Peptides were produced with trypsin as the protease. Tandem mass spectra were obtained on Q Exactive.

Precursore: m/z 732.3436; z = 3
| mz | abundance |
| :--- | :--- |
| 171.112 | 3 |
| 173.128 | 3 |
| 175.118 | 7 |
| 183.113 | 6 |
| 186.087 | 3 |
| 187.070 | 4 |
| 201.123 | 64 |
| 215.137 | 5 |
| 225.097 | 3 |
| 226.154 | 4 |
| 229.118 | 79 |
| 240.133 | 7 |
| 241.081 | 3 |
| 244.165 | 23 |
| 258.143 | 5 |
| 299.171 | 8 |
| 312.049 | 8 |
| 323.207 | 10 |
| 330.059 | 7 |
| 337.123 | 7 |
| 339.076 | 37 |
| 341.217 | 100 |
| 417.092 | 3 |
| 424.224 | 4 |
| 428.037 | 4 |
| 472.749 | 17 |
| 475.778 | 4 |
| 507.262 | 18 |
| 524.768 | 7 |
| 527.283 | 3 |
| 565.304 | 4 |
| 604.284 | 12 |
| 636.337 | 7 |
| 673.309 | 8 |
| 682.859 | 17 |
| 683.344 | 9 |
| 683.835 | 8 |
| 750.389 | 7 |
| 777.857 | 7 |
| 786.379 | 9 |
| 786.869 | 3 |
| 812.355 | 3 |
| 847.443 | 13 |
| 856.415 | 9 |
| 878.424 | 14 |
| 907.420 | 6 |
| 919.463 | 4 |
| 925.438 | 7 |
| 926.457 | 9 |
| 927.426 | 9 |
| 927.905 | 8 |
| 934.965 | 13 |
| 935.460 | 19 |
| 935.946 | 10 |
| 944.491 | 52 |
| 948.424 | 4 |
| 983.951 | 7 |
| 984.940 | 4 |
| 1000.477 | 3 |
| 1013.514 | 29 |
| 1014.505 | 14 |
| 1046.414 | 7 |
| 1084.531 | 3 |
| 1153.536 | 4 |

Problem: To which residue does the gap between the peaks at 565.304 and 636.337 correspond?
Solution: The spacing comes out at 71.033. That corresponds to alanine (A), residue mass 71.037.

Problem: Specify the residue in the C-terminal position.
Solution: K, lysine.

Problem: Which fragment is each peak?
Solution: 171.112 is y(3)++, 186.087 is int GQ, 187.070 is int GE, 201.123 is a(2), 225.097 is int SH, 226.154 is y(2)-H2O, 229.118 is b(2), 240.133 is int EK-H2O, 244.165 is y(2), 258.143 is int EK, 299.171 is int LGQ, 323.207 is y(3)-H2O, 341.217 is y(3), 424.224 is y(8)++, 472.749 is y(9)++, 507.262 is y(10)-H3PO4++, 527.283 is b(5), 565.304 is y(5), 604.284 is int PPNASH, 636.337 is y(6), 750.389 is y(7), 777.857 is y(14)++, 847.443 is y(8), 878.424 is y(17)-H3PO4++, 927.905 is b(17)++, 934.965 is y(18)-H3PO4++, 935.460 is y(18)-H3PO4++ 13C, 944.491 is y(9), 983.951 is y(18)++, 1013.514 is y(10)-H3PO4, 1084.531 is b(10), 1153.536 is b(11)-H3PO4

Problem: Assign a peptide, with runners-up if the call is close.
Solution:
#1 VELGQNGEEKS(+79.97)PPNASHPPK - 99%

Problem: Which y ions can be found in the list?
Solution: y2, y3, y5, y6, y7, y8, y9, y14 and y18.